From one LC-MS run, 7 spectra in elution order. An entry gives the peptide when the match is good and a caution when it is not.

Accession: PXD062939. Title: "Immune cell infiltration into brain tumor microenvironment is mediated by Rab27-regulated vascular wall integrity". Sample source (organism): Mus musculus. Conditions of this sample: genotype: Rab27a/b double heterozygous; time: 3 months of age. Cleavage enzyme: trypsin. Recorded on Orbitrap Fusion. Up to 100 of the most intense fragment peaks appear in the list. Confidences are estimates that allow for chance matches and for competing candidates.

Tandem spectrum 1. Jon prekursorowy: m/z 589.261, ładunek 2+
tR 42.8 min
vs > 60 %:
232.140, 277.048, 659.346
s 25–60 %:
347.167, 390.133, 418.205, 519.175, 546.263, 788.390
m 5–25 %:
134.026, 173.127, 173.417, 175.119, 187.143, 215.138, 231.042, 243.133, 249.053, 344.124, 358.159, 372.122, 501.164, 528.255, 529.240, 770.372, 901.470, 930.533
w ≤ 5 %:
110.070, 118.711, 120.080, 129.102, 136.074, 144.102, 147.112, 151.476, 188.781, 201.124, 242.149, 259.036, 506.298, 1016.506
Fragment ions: 134.026 is a1 | 175.119 is y1 | 215.138 is int. LE-CO | 232.140 is y2 | 242.149 is int. IQ | 243.133 is int. LE | 249.053 is a2 | 259.036 is b2-H2O | 277.048 is b2 | 347.167 is y3 | 358.159 is int. DLE | 372.122 is b3-H2O | 390.133 is b3 | 418.205 is y4 | 501.164 is b4-H2O | 519.175 is b4 | 529.240 is y5-NH3 | 546.263 is y5 | 659.346 is y6 | 770.372 is y7-H2O | 788.390 is y7 | 901.470 is y8 | 1016.506 is y9
Proposed peptide: C[+58.0055]DLEIQAN[+0.9840]GR
Probability correct: 0.90
Protein: Protein-glutamine gamma-glutamyltransferase 2 (Tgm2, P21981)

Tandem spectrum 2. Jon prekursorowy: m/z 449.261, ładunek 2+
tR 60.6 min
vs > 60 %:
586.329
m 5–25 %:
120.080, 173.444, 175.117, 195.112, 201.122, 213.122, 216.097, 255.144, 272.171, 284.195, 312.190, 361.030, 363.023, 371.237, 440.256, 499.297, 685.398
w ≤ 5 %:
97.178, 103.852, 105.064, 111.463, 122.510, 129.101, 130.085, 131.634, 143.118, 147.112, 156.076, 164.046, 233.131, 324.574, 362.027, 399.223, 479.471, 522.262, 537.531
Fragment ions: 175.117 is y1 | 195.112 is b2-H2O | 213.122 is b2 | 216.097 is int. SQ | 255.144 is y2-NH3 | 272.171 is y2 | 284.195 is a3 | 312.190 is b3 | 371.237 is y3 | 399.223 is b4 | 440.256 is precursor-H2O^2+ | 499.297 is y4 | 586.329 is y5 | 685.398 is y6
Proposed peptide: [+27.9949]-LAVSQVPR
Probability correct: 0.90
Explained intensity: 70%; Protein: Transketolase (Tkt, P40142)

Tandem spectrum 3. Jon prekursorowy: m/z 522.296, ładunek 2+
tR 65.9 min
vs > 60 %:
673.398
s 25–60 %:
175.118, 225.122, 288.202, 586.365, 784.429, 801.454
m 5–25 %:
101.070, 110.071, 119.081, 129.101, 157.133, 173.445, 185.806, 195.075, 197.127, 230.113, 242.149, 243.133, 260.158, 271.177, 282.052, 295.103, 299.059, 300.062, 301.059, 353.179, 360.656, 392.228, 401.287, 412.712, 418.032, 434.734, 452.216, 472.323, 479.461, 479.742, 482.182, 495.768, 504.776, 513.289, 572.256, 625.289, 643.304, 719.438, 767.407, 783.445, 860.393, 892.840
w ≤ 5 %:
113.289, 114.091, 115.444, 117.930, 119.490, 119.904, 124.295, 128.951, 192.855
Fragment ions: 101.070 is immonium Q | 114.091 is a1 | 175.118 is y1 | 225.122 is b2-H2O | 230.113 is int. TQ | 243.133 is b2 | 271.177 is y2-NH3 | 288.202 is y2 | 353.179 is b3-H2O | 392.228 is y7-H2O^2+ | 401.287 is y3 | 472.323 is y4 | 513.289 is precursor-H2O^2+ | 586.365 is y5 | 625.289 is b6-H2O | 643.304 is b6 | 673.398 is y6 | 783.445 is y7-H2O | 784.429 is y7-NH3 | 801.454 is y7
Proposed peptide: [+27.9949]-ITQSNAILR
Probability correct: 0.80
Lower-ranked matches: IT[+27.9949]QSNAILR (prob. 0.10)
Positional isomers that this scan does not fully resolve.

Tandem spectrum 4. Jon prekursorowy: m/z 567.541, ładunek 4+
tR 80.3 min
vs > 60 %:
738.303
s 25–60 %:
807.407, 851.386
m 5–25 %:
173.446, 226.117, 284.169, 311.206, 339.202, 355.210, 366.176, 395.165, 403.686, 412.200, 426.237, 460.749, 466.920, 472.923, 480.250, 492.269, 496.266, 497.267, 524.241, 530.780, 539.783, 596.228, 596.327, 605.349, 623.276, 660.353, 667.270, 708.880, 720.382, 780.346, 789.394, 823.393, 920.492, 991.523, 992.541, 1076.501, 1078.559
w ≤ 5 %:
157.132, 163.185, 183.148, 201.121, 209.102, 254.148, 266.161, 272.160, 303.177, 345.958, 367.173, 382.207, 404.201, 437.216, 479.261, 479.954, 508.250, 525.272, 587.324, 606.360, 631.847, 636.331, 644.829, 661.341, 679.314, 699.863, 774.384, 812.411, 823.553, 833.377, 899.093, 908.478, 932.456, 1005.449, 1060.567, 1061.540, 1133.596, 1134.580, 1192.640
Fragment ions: 395.165 is y3 | 404.201 is y7^2+ | 460.749 is y8^2+ | 508.250 is y4 | 525.272 is y9-H2O^2+ | 596.327 is b5 | 789.394 is y7-H2O | 807.407 is y7 | 920.492 is y8
Proposed peptide: YALTFGVRQ[+0.9840]YFLDLALSC[+58.0055]K
Probability correct: 0.40

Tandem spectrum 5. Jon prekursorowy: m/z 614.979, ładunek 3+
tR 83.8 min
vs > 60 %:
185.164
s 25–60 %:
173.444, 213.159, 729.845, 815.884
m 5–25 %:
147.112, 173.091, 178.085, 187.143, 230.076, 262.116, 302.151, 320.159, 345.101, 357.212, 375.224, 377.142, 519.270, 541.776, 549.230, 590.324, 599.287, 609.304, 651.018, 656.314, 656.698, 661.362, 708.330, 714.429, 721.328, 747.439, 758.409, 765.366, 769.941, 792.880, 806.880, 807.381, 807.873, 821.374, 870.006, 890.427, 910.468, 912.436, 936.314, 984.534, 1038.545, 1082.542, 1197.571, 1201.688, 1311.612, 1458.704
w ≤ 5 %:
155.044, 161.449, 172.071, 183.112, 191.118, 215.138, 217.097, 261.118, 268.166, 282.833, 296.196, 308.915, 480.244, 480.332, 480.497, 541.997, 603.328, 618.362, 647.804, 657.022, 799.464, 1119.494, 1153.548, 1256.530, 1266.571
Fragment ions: 147.112 is y1 | 173.091 is int. TA | 185.164 is a2 | 187.143 is int. IT-CO | 213.159 is b2 | 215.138 is int. IT | 230.076 is int. ND | 262.116 is int. FN | 296.196 is b3-H2O | 302.151 is int. TAF-H2O | 320.159 is int. TAF | 345.101 is int. NDD | 357.212 is y3-H2O | 375.224 is y3 | 377.142 is int. FND | 541.776 is y9^2+ | 599.287 is y10^2+ | 603.328 is y5 | 609.304 is precursor-NH3^3+ | 647.804 is y11-NH3^2+ | 656.314 is y11^2+ | 721.328 is y12-NH3^2+ | 729.845 is y12^2+ | 765.366 is y13^2+ | 806.880 is y14-H2O^2+ | 807.381 is y14-NH3^2+ | 815.884 is y14^2+ | 1082.542 is y9 | 1197.571 is y10 | 1311.612 is y11
Proposed peptide: VITAFNDDLNHLDS[+27.9949]LK
Probability correct: 0.90
Explained intensity: 60%; Protein: Beta-globin (Hbbt1, A8DUL0)

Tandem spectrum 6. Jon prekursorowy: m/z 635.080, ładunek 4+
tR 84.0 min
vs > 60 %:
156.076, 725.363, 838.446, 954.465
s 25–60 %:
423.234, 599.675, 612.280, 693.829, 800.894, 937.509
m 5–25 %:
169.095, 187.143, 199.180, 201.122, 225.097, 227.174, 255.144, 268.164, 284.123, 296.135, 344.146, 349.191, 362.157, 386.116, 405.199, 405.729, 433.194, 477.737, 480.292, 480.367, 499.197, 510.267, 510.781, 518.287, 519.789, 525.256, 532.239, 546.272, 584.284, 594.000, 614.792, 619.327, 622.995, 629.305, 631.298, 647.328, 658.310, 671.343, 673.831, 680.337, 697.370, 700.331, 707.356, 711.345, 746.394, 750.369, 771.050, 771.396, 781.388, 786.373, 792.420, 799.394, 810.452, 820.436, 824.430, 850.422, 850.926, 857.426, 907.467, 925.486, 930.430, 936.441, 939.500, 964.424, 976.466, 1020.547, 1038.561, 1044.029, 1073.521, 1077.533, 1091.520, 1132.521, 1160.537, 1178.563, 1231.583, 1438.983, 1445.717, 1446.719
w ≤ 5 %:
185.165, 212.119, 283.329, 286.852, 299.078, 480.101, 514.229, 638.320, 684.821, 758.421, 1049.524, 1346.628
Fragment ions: 156.076 is y1 | 169.095 is int. PA | 199.180 is a2 | 201.122 is int. LS | 212.119 is y4^2+ | 225.097 is int. SH | 227.174 is b2 | 255.144 is y2 | 268.164 is int. PAV | 284.123 is int. PAD | 296.135 is int. ASH | 299.078 is int. HC[+58.0055] | 344.146 is int. SHH-H2O | 362.157 is int. SHH | 423.234 is y4 | 433.194 is int. ASHH | 477.737 is y9^2+ | 499.197 is int. LSHC[+58.0055] | 510.781 is b9-H2O^2+ | 519.789 is b9^2+ | 532.239 is int. PADFT | 546.272 is y10^2+ | 584.284 is a5 | 612.280 is b5 | 614.792 is y11^2+ | 622.995 is b17^3+ | 658.310 is y12^2+ | 671.343 is y6 | 684.821 is y13-H2O^2+ | 693.829 is y13^2+ | 697.370 is a6 | 707.356 is b6-H2O | 725.363 is b6 | 750.369 is y14^2+ | 771.050 is y21^3+ | 786.373 is y7 | 792.420 is b14^2+ | 800.894 is y15^2+ | 810.452 is a7 | 820.436 is b7-H2O | 838.446 is b7 | 850.422 is y16^2+ | 850.926 is y16^2+ isotope | 857.426 is y8 | 936.441 is y9-H2O | 937.509 is b8 | 954.465 is y9 | 1020.547 is b9-H2O | 1038.561 is b9 | 1044.029 is y19^2+ | 1073.521 is y10-H2O | 1091.520 is y10
Proposed peptide: LLSHC[+58.0055]LLVTLASHHPADFTPAVH
Probability correct: 0.90

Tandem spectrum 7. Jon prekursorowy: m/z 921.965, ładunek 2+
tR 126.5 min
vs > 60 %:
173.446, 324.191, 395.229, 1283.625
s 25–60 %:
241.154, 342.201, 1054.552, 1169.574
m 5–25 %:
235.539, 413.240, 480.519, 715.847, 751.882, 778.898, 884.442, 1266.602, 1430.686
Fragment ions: 241.154 is b2 | 324.191 is b3-H2O | 342.201 is b3 | 395.229 is b4-H2O | 413.240 is b4 | 715.847 is y12^2+ | 1054.552 is y9 | 1169.574 is y10 | 1266.602 is y11-NH3 | 1283.625 is y11 | 1430.686 is y12
Proposed peptide: [+27.9949]-VITAFNDDLNHLDSLK
Probability correct: 0.40